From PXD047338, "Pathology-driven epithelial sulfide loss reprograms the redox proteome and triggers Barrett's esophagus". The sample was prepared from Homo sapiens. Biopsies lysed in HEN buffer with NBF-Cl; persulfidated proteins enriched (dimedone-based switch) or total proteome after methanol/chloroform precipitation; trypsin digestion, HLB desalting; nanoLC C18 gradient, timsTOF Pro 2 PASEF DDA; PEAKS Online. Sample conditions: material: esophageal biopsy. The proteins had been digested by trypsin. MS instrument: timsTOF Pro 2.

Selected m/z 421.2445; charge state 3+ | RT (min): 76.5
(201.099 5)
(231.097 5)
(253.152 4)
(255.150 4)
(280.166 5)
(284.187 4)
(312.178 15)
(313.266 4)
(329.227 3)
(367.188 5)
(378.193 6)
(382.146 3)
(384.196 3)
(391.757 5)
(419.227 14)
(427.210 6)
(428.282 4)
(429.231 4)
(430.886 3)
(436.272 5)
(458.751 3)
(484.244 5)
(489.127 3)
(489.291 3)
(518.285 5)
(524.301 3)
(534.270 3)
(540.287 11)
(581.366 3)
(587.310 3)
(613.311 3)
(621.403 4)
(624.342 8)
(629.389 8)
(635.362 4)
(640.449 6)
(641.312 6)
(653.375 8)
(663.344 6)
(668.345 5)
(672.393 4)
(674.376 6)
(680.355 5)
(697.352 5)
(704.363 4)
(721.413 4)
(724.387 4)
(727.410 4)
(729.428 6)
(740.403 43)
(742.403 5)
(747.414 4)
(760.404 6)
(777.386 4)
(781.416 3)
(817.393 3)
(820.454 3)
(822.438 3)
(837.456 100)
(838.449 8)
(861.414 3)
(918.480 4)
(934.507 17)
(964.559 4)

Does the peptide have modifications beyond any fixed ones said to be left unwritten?
None to report.

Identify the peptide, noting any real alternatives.
TLLPPSLLDHR
Est. probability: 99%

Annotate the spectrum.
  312.178 y2
  419.227 y7++
  427.210 y3
  429.231 internal SLLD
  458.751 y8-H2O++
  524.301 y9++
  540.287 y4
  635.362 y5-H2O
  653.375 y5
  663.344 internal PSLLDH
  740.403 y6
  837.456 y7
  934.507 y8